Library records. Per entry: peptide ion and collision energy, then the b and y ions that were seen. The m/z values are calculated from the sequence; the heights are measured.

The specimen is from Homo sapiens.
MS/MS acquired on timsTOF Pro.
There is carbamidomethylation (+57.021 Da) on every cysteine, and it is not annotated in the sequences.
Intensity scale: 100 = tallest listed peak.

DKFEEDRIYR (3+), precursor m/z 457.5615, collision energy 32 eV
338.182 100 y(2)
361.701 63 y(5)²⁺
451.266 68 y(3)
490.743 74 y(7)²⁺
564.278 59 y(8)²⁺
649.283 66 b(5)
851.437 37 y(6)

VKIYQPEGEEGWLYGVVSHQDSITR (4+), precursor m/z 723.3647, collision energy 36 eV
504.318 76 b(4)
522.772 100 b(9)²⁺
571.302 72 y(10)²⁺
587.293 40 b(10)²⁺
591.310 19 y(5)
599.812 56 y(11)²⁺
615.804 69 b(11)²⁺
632.377 55 b(5)
681.344 99 y(12)²⁺
719.368 53 y(6)
765.385 70 b(13)²⁺
856.427 46 y(7)
924.962 71 b(16)²⁺
943.459 50 y(8)
1018.012 76 b(18)²⁺
1042.528 49 y(9)
1044.536 25 b(9)
1198.617 46 y(11)

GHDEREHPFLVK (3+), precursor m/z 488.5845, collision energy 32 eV
246.181 85 y(2)
359.265 33 y(3)
431.184 91 b(7)²⁺
479.710 72 b(8)²⁺
553.244 100 b(9)²⁺
595.258 78 b(5)
603.386 54 y(5)
724.301 70 b(6)
861.360 67 b(7)
958.413 16 b(8)

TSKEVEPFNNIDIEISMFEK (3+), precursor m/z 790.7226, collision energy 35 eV
276.155 65 y(2)
317.182 70 b(3)
423.224 71 y(3)
446.225 68 b(4)
459.732 54 b(8)²⁺
516.753 67 b(9)²⁺
545.293 73 b(5)
554.264 35 y(4)
573.775 72 b(10)²⁺
630.317 93 b(11)²⁺
641.296 48 y(5)
669.834 52 y(11)²⁺
674.336 91 b(6)
687.830 33 b(12)²⁺
744.372 75 b(13)²⁺
754.380 52 y(6)
771.388 27 b(7)
808.894 52 b(14)²⁺
848.916 34 y(14)²⁺
865.436 31 b(15)²⁺
883.423 44 y(7)
918.457 46 b(8)
996.507 24 y(8)
1032.500 85 b(9)
1091.540 70 y(18)²⁺
1111.534 100 y(9)
1112.528 41 b(19)²⁺
1146.543 64 b(10)
1224.618 35 y(10)
1338.661 31 y(11)

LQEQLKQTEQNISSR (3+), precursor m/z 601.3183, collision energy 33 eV
349.183 70 y(3)
499.251 100 b(4)
576.310 58 y(5)
652.352 82 y(11)²⁺
704.369 94 y(6)
780.902 90 y(13)²⁺
833.411 38 y(7)
934.459 21 y(8)
1062.517 65 y(9)
1190.612 31 y(10)

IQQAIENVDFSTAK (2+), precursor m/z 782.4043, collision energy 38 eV
242.150 100 b(2)
370.208 99 b(3)
441.246 93 b(4)
553.298 61 y(5)
554.330 66 b(5)
683.372 60 b(6)
881.436 66 y(8)
896.484 33 b(8)
1010.479 77 y(9)
1123.563 52 y(10)
1194.600 41 y(11)